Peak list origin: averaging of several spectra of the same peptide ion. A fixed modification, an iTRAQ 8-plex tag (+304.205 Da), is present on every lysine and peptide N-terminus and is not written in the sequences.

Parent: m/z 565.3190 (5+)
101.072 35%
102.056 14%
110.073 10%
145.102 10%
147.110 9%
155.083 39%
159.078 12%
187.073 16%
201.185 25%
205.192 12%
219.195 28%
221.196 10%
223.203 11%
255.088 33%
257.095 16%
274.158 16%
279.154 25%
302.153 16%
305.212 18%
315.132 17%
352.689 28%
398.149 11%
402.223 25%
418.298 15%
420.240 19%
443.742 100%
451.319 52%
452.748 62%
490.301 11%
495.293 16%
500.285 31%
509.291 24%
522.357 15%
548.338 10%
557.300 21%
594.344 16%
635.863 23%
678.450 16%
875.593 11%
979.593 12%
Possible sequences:
- N[Deamidated]HFVTILGTIQGEQPGFINK (prob. 0.99)
Mods: deamidation on N1
Elemental formula: C115[13C]14H204N32[15N]2O36
Theoretical neutral mass: 2821.5588 Da
Explained intensity: 73%
Bonds covered: 10 of 19
Taxon: Escherichia coli
Fragment ions:
101.072,immonium Q
102.056,immonium E
110.073,immonium H
155.083,internal PG
159.078,internal GT
187.073,internal GE
279.154,b2^2
302.153,internal PGF
305.212,whole tag
315.132,internal QGE
352.689,b3^2
402.223,b4^2
420.240,b1
443.742,b5-H2O^2
451.319,y1
452.748,b5^2
490.301,y6^2
500.285,b6-H2O^2
509.291,b6^2
548.338,y2-NH3
557.300,b2
594.344,b8^2
635.863,b9-H2O^2
678.450,y3
979.593,y6

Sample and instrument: Sample origin: Escherichia coli. Fragmentation was done with HCD.